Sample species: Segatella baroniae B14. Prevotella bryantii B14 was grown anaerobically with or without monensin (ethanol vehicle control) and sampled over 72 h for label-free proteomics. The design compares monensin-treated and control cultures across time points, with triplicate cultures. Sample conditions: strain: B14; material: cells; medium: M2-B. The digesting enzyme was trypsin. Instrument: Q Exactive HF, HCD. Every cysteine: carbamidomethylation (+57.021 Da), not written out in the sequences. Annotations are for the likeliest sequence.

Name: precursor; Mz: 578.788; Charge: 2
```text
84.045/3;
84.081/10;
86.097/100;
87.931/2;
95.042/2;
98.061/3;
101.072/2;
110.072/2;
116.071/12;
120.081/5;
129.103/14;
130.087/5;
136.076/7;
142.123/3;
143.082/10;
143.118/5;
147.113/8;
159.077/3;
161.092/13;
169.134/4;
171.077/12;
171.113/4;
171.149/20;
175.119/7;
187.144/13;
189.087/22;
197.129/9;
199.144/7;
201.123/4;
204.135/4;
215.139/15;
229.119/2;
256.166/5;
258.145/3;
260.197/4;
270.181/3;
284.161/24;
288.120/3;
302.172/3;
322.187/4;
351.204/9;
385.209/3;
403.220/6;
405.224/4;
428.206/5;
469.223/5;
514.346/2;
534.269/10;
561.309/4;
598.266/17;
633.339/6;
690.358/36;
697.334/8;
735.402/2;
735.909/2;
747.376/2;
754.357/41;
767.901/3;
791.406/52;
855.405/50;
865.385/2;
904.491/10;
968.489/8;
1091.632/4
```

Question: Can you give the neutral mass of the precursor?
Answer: Result 1155.561 Da; calc: (m/z − 1.00728) × 2.

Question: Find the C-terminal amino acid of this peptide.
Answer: R, that is, arginine.

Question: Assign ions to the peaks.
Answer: y(1) at 175.119, y(2) at 322.187, y(3) at 469.223, y(4) at 598.266, y(5) at 697.334, y(6) at 754.357, y(7) at 855.405, y(7) 2+ at 428.206, y(8) at 968.489, b(2) at 189.087, b(3) at 302.172, b(4) at 403.220, y(3)-CH4SO at 405.224, y(4)-CH4SO at 534.269, y(5)-CH4SO at 633.339, y(6)-CH4SO at 690.358, y(7)-CH4SO at 791.406, y(8)-CH4SO at 904.491, b(2)-H2O at 171.077, b(3)-H2O at 284.161, b(4)-H2O at 385.209, a(2) at 161.092, internal TG at 159.077, internal TI-CO at 187.144, internal TI-H2O at 197.129, internal VE-CO at 201.123, internal TI at 215.139, internal VE at 229.119, internal TGV at 258.145, imm. E-H2O at 84.045, imm. L/I at 86.097, imm. F at 120.081

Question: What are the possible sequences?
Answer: {"STITGVEM(ox)FR": 0.99}

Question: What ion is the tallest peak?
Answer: Peak m/z 86.097 -> imm. L/I: the immonium ion of leucine or isoleucine.

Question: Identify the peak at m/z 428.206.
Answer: That's y(7) 2+ at m/z 428.206, in other words the last 7 residues (TGVEMFR), charge 2+.

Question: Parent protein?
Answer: Elongation factor Tu (tuf, D8DU25), residues 255 to 264.